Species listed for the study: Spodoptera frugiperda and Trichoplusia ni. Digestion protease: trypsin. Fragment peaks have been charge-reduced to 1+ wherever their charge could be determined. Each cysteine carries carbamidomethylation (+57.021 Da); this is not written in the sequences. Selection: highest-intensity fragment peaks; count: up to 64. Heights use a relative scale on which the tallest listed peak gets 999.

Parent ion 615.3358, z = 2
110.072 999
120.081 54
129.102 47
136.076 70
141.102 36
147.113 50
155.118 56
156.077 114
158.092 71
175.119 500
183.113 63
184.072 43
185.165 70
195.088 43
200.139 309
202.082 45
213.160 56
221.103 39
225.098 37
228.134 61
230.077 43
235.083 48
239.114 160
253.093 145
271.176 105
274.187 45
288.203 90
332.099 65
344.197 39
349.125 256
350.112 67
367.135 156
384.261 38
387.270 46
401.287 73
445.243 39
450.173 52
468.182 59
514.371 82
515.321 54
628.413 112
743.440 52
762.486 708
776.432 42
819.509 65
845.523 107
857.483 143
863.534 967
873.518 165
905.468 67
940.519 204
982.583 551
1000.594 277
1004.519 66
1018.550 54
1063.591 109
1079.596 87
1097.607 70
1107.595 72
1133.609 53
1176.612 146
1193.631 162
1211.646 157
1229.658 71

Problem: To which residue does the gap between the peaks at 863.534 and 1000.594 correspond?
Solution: A difference of 137.060 is observed; it matches histidine (H), residue mass 137.059.

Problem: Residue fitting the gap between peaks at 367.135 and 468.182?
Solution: It works out to 101.047, which fits threonine (T) (residue mass 101.048).

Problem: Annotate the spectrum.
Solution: [(110.072, "Imm-H"), (120.081, "Imm-F"), (158.092, "y1-NH3"), (175.119, "y1"), (202.082, "a2"), (221.103, "internal HT-H2O"), (225.098, "internal DH-CO"), (230.077, "b2"), (239.114, "internal HT"), (253.093, "internal DH"), (271.176, "y2-NH3"), (288.203, "y2"), (349.125, "b3-H2O"), (350.112, "b3-NH3"), (367.135, "b3"), (384.261, "y3-NH3"), (401.287, "y3"), (450.173, "b4-H2O"), (468.182, "b4"), (514.371, "y4"), (762.486, "y6"), (845.523, "y7-H2O"), (863.534, "y7"), (982.583, "y8-H2O"), (1000.594, "y8"), (1097.607, "y9-H2O"), (1229.658, "precursor")]

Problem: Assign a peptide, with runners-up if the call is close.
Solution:
  NDHTFTLILR (near certain, 99%)

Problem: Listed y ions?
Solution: y1, y2, y3, y4, y6, y7 and y8.

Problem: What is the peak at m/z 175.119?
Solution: Ion y1 is the peak at m/z 175.119: the last residue (R), charge 1+.